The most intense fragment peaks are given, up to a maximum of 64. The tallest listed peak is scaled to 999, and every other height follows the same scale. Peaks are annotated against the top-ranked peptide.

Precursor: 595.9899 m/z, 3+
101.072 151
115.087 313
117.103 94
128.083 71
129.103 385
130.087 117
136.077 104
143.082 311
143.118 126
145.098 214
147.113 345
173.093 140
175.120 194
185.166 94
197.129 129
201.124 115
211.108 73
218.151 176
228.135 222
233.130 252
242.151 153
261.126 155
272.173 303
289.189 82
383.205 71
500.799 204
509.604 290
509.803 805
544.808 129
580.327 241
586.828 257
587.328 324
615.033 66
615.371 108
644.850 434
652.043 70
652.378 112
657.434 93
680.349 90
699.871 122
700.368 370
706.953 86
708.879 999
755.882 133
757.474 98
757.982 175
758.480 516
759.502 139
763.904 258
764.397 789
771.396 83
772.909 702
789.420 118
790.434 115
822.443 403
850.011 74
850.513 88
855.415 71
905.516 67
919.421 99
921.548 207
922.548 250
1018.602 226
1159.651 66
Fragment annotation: y1+ (147.113), y2+ (218.151), y3+ (289.189), y3++ (145.098), y10++ (544.808), y11+ (1159.651), y11++ (580.327), y12++ (644.850), y13++ (708.879), y14++ (772.909), y15++ (822.443), b2+ (143.082), b3+ (242.151), y1-H2O+ (129.103), y1-NH3+ (130.087), y2-NH3+ (201.124), y13-H2O++ (699.871), y13-NH3++ (700.368), y14-H2O++ (763.904), y14-NH3++ (764.397), a2+ (115.087), internal VQ (228.135), imm. Q (101.072)
Leading candidate: AAVQQEASSLRNELAAK
Match confidence: secure, 99%
Not ruled out: nothing close
Molecular formula: C74H128N24O27
Calculated mass: 1784.9381 Da
Explained intensity: 51%
Backbone bonds with an ion: 9 of 16
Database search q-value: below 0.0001
Protein match: NlpC/P60 family (DEACI_1563, A0A8S0W3F5)
Taxon: Acididesulfobacillus acetoxydans
Order not shown by the fragments: S8-L14
Probably co-isolated: TAPYTVQVAIK/2 at m/z 595.85, with b2+ (173.093), y6+ (657.434), y7+ (758.480), y8+ (921.548), y9+ (1018.602)

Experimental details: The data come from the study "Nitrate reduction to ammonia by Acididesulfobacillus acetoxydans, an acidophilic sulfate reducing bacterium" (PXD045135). The sample originates from Acididesulfobacillus acetoxydans. Recorded for this sample: strain: DSM 29876; material: cells; medium: anoxic basal medium with glycerol and yeast extract; time: mid-exponential phase; treatment: nitrate as electron acceptor (20 mM nitrate). Peptides were produced with trypsin as the protease. The measurements used Orbitrap Exploris 480 as the mass spectrometer and HCD for fragmentation.